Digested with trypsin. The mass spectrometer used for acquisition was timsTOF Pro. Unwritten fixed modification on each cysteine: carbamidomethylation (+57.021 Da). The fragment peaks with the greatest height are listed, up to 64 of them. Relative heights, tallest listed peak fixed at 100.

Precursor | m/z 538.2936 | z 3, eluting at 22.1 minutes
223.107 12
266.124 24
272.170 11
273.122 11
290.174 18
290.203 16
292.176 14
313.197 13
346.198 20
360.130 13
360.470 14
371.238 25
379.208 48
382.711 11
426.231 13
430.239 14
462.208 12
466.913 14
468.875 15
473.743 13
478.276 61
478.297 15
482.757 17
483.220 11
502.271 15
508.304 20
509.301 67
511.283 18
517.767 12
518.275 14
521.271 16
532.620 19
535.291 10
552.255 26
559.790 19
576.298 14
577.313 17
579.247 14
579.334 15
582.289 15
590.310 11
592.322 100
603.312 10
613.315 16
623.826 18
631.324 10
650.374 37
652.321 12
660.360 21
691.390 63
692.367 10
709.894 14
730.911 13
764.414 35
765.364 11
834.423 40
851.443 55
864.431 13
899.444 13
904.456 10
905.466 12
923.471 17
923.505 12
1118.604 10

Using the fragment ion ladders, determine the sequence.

Precursor at m/z 538.2936 and 3+, hence neutral mass 1611.859 Da.

y series, C-terminal end first, starting from the mass of water plus a proton (19.018):
y2 272.170: +253.152 = possibly P + R
y3 371.238: +99.068 = V
y4 508.304: +137.066 = H
y5 579.334: +71.030 = A
y6 650.374: +71.040 = A
y7 764.414: +114.040 = N
y8 851.443: +87.029 = S
Final y -> MH+: 761.42 = a gap, not read here

In the b series, reading runs from the N-terminus and begins at a proton (1.007):
b(n) 266.124: +265.117 = possibly H + Q
b(n) 379.208: +113.084 = L/I
b(n) 478.276: +99.068 = V
b(n) 592.322: +114.046 = N
b(n) 691.390: +99.068 = V

Given the precursor mass, the b ion at 691.390 and the y ion at 851.443 break bonds that are 71.04 apart: A

Combined: {265.117}LVNVASNAAHV{253.152}. These steps give only the mass of each gap. I and L are not distinguished.

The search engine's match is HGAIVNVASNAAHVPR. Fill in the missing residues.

The gap of 265.117 is HGA, calculated 265.117.
The gap of 253.152 is PR, calculated 253.154.
Total: 1611.859 Da calculated, 1611.859 Da from the precursor.

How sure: 0.99
Explained peaks: b6 592.322 | b7 691.390 | b5 478.276 | y8 851.443 | b4 379.208 | y8-NH3 834.423 | y6 650.374 | y7 764.414 | y3 371.238 | b3 266.124 | b7²⁺ 346.198 | y4 508.304 | y11-NH3²⁺ 559.790 | precursor-NH3³⁺ 532.620 | y10²⁺ 511.283 | y5²⁺ 290.174 | b13-NH3²⁺ 613.315 | y10-H2O²⁺ 502.271 | y5 579.334 | y14²⁺ 709.894 | b10-NH3²⁺ 473.743 | y8²⁺ 426.231 | b11²⁺ 517.767 | y9-NH3 905.466 | y7²⁺ 382.711 | y2 272.170